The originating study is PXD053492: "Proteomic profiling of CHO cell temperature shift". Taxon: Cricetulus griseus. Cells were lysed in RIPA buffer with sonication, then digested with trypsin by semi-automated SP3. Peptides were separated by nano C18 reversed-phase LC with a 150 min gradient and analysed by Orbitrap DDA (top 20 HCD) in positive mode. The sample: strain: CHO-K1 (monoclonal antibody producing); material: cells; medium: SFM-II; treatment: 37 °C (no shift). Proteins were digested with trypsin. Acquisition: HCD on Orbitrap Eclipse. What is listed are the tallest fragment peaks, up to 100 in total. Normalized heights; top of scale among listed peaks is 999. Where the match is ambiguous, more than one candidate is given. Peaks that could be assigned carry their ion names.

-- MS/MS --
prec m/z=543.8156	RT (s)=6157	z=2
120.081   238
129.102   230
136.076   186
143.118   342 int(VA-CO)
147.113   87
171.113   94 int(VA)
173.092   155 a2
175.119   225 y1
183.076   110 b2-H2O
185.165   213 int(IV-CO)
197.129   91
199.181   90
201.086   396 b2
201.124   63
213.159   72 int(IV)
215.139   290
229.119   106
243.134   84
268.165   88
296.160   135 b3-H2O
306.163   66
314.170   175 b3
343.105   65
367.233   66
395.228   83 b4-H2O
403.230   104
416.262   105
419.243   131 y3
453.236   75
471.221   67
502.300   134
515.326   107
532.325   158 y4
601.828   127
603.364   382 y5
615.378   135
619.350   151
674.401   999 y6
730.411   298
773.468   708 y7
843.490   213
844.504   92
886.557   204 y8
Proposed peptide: EAIVAALLMR 0.90
Mods: none
Precursor mass error: -9.2 ppm
Precursor neutral mass: 1085.617 Da
Residues the ladder does not order: E1-A2, L8-M9